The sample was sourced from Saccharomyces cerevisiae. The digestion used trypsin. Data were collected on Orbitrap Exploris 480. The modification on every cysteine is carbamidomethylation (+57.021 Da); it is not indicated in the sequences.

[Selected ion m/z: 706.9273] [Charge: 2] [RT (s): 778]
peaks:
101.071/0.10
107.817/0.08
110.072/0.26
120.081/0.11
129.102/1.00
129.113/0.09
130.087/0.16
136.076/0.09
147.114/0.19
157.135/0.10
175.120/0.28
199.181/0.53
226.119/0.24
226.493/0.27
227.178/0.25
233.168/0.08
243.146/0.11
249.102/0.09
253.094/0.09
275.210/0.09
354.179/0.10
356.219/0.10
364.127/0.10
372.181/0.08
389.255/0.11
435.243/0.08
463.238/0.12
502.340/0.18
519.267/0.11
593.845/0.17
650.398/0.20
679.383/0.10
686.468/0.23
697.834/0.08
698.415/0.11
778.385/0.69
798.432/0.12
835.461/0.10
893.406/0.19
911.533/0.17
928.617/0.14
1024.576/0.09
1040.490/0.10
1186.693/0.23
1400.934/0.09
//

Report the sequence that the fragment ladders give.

Given a precursor m/z of 706.9273 and a charge of 2+, the neutral mass equals 1411.840 Da.

y ladder as read from the C-terminus, with water plus a proton (19.018) as the base:
y1 147.114: +128.096 = K
y2 275.210: +128.096 = K
y3 389.255: +114.045 = N
y4 502.340: +113.085 = L/I
y6 686.468: +184.128 = tentatively A + L/I, order unknown
y8 928.617: +242.149 = tentatively K + N, order unknown
y10 1186.693: +258.076 = maybe E + E
The gap from the last y ion to the whole peptide (MH+) is 226.15, which corresponds to maybe L/I + L/I

b ladder (N-terminus first), start = proton (1.007):
b2 227.178: +226.171 = maybe L/I + L/I
b3 356.219: +129.041 = E
b(n) 798.432: +442.213 = residues left unassigned
b(n) 911.533: +113.101 = L/I

b 356.219 plus y 928.617 differs from the neutral mass plus two protons by 129.02 = E
b 798.432 plus y 686.468 differs from the neutral mass plus two protons by 71.05 = A

Partial sequence: [226.171]EE[242.149]ALLNKK. Mass does not tell L from I, so L stands for either.

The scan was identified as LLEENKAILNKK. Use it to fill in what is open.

226.171: LL, 226.168 by calculation
242.149: NK, 242.138 by calculation
Peptide mass: 1411.840 Da (calculated).

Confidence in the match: 0.99
Annotation:
* 129.102 = y1-H2O
* 199.181 = a2
* 227.178 = b2
* 1186.693 = y10
* 686.468 = y6
* 650.398 = y11 2+
* 147.114 = y1
* 502.340 = y4
* 593.845 = y10 2+
* 911.533 = b8
* 130.087 = y1-NH3
* 928.617 = y8
* 798.432 = b7
* 389.255 = y3
* 698.415 = prec-NH3 2+
* 356.219 = b3
* 275.210 = y2
* 372.181 = internal LEE